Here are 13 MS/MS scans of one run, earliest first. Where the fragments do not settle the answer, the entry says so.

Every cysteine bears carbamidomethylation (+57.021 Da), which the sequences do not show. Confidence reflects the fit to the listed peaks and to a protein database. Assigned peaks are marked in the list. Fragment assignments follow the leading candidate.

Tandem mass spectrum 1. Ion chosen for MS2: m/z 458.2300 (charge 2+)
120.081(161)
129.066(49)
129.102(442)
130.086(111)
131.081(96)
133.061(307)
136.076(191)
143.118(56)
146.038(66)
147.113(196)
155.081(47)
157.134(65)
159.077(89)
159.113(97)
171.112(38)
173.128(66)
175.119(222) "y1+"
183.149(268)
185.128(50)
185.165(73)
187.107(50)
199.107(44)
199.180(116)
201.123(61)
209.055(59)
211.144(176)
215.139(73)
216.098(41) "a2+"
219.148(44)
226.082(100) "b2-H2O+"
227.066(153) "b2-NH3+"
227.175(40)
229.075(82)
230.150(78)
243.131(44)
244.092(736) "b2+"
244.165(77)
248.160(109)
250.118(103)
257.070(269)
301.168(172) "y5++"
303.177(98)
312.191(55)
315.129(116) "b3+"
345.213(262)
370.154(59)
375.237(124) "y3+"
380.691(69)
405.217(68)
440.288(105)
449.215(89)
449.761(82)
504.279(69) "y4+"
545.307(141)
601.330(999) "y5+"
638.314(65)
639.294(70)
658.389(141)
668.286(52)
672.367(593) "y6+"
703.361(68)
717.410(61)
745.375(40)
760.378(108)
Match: DQAPESLR
Posterior probability: 80%
Other candidates: something unlisted (confidence 20%)
Precursor neutral mass: 914.445 Da

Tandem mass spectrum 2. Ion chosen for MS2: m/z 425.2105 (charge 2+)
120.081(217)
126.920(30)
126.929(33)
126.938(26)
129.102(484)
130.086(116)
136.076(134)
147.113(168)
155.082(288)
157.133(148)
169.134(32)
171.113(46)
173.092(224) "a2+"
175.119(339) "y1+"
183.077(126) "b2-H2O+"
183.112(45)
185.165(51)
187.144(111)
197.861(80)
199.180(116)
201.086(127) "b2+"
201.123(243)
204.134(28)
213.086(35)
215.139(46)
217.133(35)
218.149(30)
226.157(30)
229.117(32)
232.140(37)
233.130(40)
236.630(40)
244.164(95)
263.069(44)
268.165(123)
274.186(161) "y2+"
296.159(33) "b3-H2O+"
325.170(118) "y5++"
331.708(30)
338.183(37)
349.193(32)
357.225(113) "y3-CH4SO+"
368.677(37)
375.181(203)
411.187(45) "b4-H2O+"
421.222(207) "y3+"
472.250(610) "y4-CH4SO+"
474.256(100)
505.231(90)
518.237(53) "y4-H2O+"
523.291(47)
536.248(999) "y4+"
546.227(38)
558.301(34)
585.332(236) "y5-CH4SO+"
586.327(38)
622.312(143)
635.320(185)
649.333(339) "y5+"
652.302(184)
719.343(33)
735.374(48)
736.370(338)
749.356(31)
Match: EAIDM[Oxidation]VR
Posterior probability: 85%
Other candidates: something unlisted (confidence 15%)
Modified residues: oxidation on M5 | Formula: C34H60N10O13S | From protein: Tight junction protein ZO-1 (TJP1, A0A2B4RRX7) | Position in protein: 380-386 | Precursor neutral mass: 848.406 Da

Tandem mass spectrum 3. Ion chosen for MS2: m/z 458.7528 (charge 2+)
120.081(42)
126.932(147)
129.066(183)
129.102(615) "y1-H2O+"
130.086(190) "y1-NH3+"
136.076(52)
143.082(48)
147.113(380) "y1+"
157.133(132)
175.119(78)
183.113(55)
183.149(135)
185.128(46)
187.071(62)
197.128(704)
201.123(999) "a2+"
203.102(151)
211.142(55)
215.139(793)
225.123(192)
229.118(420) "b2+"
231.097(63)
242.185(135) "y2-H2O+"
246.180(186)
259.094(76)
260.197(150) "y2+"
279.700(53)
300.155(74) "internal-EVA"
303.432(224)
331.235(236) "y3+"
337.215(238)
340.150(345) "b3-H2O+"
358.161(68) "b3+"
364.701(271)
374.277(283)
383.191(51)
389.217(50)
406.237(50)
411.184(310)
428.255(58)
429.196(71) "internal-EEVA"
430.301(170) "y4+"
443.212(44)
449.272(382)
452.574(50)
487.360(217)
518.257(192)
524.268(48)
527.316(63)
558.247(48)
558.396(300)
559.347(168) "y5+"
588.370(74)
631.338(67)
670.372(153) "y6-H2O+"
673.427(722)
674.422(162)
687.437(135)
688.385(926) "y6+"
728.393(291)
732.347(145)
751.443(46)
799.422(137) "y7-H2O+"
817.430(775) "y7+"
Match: VEEEVALK
Posterior probability: 99%
Modified residues: none | Formula: C40H69N9O15 | From protein: Serine/threonine-protein phosphatase (Ppp3ca, A0A2B4RUF1) | Position in protein: 53-60 | Precursor neutral mass: 915.491 Da
Probable co-eluting peptide: STPLEVDR/2 at m/z 458.74, with 175.119 is y1+ | 389.217 is y3+ | 518.257 is y4+ | 631.338 is y5+ | 728.393 is y6+

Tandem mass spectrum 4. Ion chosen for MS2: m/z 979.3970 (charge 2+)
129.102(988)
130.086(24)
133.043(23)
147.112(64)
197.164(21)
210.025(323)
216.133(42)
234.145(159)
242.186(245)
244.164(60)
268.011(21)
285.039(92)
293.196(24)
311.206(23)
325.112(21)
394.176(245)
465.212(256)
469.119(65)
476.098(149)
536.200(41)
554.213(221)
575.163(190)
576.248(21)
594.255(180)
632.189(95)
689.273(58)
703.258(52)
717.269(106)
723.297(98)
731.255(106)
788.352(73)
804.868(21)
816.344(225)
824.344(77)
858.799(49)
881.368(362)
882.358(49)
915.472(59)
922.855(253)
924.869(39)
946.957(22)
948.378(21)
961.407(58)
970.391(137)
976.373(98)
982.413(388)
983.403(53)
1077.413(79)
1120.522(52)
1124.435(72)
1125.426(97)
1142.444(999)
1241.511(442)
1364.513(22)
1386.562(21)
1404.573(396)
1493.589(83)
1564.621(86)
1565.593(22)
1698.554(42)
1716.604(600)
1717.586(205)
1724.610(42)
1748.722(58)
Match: no peptide assigned
Precursor neutral mass: 1956.779 Da

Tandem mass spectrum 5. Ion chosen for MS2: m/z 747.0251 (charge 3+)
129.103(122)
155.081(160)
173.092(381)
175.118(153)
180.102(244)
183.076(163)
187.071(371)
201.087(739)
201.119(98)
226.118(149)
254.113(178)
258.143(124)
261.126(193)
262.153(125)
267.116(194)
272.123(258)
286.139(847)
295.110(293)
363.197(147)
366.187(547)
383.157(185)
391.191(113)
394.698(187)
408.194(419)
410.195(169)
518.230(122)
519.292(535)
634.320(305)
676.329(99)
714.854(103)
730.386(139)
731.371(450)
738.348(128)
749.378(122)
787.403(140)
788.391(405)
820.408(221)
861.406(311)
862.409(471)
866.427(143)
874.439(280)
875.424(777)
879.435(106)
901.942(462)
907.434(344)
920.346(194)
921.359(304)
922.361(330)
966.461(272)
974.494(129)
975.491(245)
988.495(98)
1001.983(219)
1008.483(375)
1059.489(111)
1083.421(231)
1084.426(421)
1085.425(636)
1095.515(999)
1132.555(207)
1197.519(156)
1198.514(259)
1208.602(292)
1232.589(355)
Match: unidentified
Precursor neutral mass: 2238.053 Da

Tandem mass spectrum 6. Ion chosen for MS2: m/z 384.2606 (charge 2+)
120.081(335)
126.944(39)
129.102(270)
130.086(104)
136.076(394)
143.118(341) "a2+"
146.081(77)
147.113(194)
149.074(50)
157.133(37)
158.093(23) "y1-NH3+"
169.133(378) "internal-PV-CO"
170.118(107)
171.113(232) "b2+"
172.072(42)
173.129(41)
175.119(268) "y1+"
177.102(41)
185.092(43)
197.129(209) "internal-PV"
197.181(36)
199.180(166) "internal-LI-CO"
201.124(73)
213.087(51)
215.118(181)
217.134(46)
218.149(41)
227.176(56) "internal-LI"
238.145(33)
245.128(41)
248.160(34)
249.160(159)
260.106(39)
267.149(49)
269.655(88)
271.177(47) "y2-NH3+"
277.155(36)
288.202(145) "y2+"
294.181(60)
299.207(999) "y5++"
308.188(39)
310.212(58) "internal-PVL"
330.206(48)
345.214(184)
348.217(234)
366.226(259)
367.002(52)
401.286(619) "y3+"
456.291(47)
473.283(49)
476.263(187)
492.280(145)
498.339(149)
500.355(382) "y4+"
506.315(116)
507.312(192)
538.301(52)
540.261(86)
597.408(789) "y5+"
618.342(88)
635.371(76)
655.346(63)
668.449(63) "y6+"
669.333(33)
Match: VAPVLIR
Posterior probability: 90%
Modified residues: none | Formula: C36H66N10O8 | From protein: Glycylpeptide N-tetradecanoyltransferase (nmt2, A0A2B4S6A1) | Position in protein: 256-262 | Precursor neutral mass: 766.507 Da

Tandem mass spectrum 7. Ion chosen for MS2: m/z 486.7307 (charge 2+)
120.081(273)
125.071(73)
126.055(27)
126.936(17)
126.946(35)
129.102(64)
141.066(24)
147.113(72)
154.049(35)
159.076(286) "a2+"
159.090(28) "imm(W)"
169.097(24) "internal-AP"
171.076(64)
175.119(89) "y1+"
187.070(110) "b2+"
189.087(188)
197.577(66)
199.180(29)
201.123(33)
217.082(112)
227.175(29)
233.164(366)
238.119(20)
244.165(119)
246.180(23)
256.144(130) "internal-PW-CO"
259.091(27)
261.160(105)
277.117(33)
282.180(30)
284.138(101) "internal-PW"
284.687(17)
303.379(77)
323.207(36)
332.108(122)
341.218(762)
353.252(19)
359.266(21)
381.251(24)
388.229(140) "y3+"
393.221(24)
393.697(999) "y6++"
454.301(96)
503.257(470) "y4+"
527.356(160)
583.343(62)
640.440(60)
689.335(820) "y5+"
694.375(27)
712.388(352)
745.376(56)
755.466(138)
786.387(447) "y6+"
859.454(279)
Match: DAPWDNVR
Posterior probability: 85%
Other candidates: something unlisted (confidence 15%)
Modified residues: none | Formula: C42H61N13O14 | From protein: Vigilin (Hdlbp, A0A2B4S3F2) | Position in protein: 1238-1245 | Precursor neutral mass: 971.447 Da
Probable co-eluting peptide: IFEELPPK/2 at m/z 486.77, with 147.113 is y1+ | 244.165 is y2+ | 261.160 is b2+ | 341.218 is y3+ | 454.301 is y4+ | 583.343 is y5+ | 712.388 is y6+ | 859.454 is y7+

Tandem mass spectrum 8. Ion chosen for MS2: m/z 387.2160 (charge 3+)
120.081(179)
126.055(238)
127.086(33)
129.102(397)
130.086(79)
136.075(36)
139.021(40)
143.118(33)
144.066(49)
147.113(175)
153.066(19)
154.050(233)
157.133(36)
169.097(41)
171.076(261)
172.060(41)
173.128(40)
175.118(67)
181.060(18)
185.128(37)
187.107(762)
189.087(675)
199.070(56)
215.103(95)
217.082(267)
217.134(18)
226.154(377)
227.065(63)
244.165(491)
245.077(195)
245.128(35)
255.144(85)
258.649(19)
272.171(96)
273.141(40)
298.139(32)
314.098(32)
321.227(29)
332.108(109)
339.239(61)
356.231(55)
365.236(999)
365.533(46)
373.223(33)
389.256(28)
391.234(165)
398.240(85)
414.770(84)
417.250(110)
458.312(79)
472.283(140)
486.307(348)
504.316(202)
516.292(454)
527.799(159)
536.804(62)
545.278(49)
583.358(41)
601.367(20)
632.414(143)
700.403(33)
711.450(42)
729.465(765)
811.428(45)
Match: no peptide assigned
Precursor neutral mass: 1158.626 Da

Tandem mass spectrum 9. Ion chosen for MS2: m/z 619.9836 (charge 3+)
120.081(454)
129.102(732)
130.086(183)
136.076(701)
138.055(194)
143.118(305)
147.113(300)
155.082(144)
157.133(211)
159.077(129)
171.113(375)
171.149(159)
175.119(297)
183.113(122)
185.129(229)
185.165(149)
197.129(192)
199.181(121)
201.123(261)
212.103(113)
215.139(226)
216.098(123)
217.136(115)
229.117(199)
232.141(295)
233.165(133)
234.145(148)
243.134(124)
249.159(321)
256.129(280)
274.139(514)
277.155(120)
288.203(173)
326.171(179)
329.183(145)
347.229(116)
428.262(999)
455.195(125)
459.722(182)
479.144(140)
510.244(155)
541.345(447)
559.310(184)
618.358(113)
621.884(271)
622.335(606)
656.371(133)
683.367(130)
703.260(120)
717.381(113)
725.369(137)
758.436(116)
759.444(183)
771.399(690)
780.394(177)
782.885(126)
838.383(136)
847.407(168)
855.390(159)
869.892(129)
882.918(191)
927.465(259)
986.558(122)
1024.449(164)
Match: none found
Precursor neutral mass: 1856.929 Da

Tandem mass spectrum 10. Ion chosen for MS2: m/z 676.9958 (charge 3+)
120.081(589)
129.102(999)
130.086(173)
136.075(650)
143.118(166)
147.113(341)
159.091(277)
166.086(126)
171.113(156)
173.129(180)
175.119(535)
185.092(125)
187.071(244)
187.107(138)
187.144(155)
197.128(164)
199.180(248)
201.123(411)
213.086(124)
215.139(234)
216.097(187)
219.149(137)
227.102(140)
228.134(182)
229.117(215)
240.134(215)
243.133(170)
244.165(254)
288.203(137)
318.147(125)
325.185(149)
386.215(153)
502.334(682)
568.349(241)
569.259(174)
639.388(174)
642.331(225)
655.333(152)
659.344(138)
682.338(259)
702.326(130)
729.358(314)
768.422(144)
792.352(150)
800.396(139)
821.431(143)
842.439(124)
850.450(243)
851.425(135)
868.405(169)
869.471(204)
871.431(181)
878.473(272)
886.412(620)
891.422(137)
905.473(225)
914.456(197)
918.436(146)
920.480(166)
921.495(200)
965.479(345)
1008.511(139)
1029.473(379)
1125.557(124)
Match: no confident match
Precursor neutral mass: 2027.966 Da

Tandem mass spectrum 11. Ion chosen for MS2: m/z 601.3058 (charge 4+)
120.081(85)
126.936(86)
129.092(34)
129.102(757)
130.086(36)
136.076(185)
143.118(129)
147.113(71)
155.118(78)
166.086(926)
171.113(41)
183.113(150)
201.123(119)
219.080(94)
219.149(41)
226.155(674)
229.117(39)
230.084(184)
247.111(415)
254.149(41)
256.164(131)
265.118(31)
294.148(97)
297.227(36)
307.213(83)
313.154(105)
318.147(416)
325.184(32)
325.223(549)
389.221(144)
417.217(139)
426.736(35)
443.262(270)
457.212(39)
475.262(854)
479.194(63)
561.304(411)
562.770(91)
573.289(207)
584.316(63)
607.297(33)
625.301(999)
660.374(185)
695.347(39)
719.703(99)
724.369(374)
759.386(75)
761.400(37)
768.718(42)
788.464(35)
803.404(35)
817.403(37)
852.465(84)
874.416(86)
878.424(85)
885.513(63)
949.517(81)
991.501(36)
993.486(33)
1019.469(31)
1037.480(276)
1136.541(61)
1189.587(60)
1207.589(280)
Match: no confident match
Precursor neutral mass: 2401.194 Da

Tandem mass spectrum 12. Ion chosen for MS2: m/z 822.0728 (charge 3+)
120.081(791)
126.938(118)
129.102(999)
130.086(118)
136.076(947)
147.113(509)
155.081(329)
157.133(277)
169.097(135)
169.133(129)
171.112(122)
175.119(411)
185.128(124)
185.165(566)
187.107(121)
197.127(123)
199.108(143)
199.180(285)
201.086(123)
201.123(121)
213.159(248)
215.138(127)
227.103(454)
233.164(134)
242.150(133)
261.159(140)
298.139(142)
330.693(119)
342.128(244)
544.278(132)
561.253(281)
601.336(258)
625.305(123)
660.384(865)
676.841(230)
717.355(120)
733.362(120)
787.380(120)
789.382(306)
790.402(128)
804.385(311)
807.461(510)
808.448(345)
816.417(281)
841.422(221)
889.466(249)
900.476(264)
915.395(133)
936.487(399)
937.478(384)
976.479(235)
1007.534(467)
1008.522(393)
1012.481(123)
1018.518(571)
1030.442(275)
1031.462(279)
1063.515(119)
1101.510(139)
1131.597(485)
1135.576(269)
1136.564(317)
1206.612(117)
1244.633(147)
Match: not identified
Precursor neutral mass: 2463.197 Da

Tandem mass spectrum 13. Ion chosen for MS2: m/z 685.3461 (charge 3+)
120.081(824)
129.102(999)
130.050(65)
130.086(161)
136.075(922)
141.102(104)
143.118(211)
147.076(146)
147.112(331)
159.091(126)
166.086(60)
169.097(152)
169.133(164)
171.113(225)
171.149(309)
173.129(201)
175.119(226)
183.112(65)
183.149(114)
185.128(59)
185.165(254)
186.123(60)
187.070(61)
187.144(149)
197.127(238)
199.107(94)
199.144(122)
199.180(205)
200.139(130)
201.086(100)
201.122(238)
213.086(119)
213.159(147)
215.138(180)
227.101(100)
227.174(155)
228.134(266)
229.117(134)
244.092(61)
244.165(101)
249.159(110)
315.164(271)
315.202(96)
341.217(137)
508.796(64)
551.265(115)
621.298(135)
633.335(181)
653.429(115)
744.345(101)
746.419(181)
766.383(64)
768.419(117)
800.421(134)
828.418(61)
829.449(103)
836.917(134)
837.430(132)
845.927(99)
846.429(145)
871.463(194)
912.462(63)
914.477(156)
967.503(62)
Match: no confident match
Precursor neutral mass: 2053.016 Da

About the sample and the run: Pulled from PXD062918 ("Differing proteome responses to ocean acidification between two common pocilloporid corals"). Sample origin: Stylophora pistillata. Sample details: material: whole body tissue; treatment: seawater pCO2 ~940 ppm; time: 62 days; medium: seawater at 28 C; method: Q Exactive HF, label-free. Proteolytic enzyme: trypsin. Precursor fragmentation: HCD.